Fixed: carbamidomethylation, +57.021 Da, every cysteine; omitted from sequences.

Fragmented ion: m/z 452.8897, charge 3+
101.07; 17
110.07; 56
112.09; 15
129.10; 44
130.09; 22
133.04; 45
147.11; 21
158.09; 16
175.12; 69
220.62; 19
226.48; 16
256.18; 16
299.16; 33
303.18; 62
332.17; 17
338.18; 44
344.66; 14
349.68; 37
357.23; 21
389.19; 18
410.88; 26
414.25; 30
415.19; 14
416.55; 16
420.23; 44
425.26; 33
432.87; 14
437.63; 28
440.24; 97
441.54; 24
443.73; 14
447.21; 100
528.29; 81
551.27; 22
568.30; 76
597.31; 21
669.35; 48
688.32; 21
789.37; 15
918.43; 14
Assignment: RVTGNCTQHQR, 0.99
PTMs: only the fixed ones | Intensity explained: 64% | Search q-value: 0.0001 | Measured neutral mass: 1355.647 Da
Peak assignments: {"447.21": "p-NH3+++", "440.24": "y3", "528.29": "b5", "568.30": "y4", "175.12": "y1", "303.18": "y2", "110.07": "Imm-H", "669.35": "y5", "133.04": "Imm-C(cam)", "414.25": "b4", "551.27": "y4-NH3", "688.32": "b6", "357.23": "b3", "220.62": "y3++", "101.07": "Imm-Q", "256.18": "b2", "158.09": "y1-NH3", "789.37": "b7", "112.09": "Imm-R-NH3", "344.66": "b6++", "415.19": "y6++"}

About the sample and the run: Protease used: trypsin. Acquisition details: instrument Orbitrap Exploris 480, fragmentation HCD.